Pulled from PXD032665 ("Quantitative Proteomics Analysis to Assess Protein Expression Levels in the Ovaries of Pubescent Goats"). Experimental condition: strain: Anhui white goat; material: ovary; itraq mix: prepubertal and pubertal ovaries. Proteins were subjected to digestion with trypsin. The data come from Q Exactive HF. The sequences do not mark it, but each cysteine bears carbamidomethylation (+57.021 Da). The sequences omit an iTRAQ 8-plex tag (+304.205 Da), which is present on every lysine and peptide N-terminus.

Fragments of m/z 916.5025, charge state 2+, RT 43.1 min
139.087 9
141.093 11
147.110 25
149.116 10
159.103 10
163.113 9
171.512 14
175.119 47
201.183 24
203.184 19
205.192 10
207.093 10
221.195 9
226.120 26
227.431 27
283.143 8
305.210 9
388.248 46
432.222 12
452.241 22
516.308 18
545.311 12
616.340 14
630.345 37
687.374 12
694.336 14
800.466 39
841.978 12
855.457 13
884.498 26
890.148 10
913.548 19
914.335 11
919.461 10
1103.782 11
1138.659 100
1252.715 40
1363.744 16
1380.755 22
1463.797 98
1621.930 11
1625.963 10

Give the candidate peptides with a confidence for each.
{"M[Oxidation]QNPQILAALQER": 0.99}

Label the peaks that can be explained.
| m/z | ion |
|---|---|
| 1138.659 | y10 |
| 175.119 | y1 |
| 1252.715 | y11 |
| 800.466 | y7 |
| 226.120 | internal PQ |
| 452.241 | b1 |
| 1380.755 | y12 |
| 913.548 | y8 |
| 516.308 | b2-64 |
| 1363.744 | y12-17 |
| 694.336 | b3 |
| 616.340 | y5 |
| 687.374 | y6 |
| 432.222 | y3 |
| 545.311 | y4 |
| 919.461 | b5 |